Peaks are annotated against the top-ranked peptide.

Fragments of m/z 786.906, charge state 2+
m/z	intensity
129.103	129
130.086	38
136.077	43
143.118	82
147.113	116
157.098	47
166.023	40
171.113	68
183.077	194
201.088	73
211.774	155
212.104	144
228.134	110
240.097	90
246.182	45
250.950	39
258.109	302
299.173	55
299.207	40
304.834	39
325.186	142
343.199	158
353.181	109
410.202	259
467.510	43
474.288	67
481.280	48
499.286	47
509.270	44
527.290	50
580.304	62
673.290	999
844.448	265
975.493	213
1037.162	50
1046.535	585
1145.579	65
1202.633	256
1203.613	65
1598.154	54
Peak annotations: 147.11 y1, 246.18 y2, 474.29 y4, 844.45 y8, 975.49 y9, 1046.54 y10, 1145.58 y11, 1202.63 y12, 201.09 b2, 258.11 b3, 527.29 b6, 129.10 y1-H2O, 130.09 y1-NH3, 183.08 b2-H2O, 240.10 b3-H2O, 353.18 b4-H2O, 410.20 b5-H2O, 509.27 b6-H2O, 580.30 b7-H2O, 499.29 a6, 143.12 internal-GL-CO, 157.10 internal-GV, 171.11 internal-GL, 228.13 internal-GLG, 299.17 internal-AGLG
Peptide candidates:
1) EAGLGVAMGNAQDIVK [99%]
Mods: none; Matched intensity: 62%; Backbone bonds with an ion: 10 of 15; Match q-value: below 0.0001; Species: Bacillus subtilis; Neutral mass: 1571.797 Da; Order not fixed by the main ion series: E1-A2, G9-Q12, D13-I14

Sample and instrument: The analysed material came from Bacillus subtilis subsp. subtilis str. 168. The sample: strain: 168. Cleaved with trypsin. The measurements were made on Q Exactive.